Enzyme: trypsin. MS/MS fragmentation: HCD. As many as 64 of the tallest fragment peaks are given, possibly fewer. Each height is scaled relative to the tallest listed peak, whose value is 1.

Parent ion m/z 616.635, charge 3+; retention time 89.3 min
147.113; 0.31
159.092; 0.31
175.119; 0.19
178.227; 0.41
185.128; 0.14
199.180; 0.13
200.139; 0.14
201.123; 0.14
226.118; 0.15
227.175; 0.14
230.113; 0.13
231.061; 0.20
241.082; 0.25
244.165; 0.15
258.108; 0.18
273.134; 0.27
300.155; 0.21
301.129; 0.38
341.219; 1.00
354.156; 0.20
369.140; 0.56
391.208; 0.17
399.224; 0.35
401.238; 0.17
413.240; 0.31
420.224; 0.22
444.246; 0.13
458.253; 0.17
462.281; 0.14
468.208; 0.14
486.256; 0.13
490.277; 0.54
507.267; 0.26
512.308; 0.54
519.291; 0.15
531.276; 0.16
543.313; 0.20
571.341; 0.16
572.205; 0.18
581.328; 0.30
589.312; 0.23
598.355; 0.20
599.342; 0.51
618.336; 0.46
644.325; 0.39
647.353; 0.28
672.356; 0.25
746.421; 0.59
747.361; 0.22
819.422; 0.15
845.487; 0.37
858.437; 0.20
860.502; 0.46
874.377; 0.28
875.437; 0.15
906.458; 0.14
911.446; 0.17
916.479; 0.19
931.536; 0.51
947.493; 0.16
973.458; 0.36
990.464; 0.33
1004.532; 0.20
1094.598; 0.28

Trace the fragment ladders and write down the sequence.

Precursor (3+) at m/z 616.635: neutral mass 1846.883 Da.

y fragments, read from the C-terminus, starting with one water and one proton (19.018):
y1 147.113: +128.095 = K
y2 244.165: +97.052 = P
y3 341.219: +97.054 = P
y5 543.313: +202.094 = tentatively A + M, or T + T, order unknown
y6 672.356: +129.043 = E
y7 858.437: +186.081 = W
y8 973.458: +115.021 = D
From: last y ion; to: whole peptide (MH+); difference: 874.43 = residues left unassigned

The b ladder begins at 1.007 (a proton) and is read from the N-terminus:
b ion 391.208: +390.201 = residues left unassigned
b ion 490.277: +99.069 = V
b ion 618.336: +128.059 = Q
b ion 875.437: +257.101 = tentatively A + W, or E + Q, order unknown
b ion 990.464: +115.027 = D

From these steps alone: {390.201}VQ{257.101}DWE{202.094}PPK.

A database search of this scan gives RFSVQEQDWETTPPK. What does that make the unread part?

The gap of 390.201 is RFS, calculated 390.202.
The gap of 257.101 is EQ, calculated 257.101.
The gap of 202.094 is TT, calculated 202.095.
Total: 1846.885 Da calculated, 1846.883 Da from the precursor.

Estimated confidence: high, 99%
What each peak is: 147.113 (y1 +K); 244.165 (y2 +P); 341.219 (y3 +P); 543.313 (y5 +TT); 672.356 (y6 +E); 858.437 (y7 +W); 973.458 (y8 +D); 391.208 (b3 +RFS); 490.277 (b4 +V); 618.336 (b5 +Q); 875.437 (b7 +EQ); 990.464 (b8 +D); 462.281 (a4); 300.155 (internal-TTP); 159.092 (Imm-W)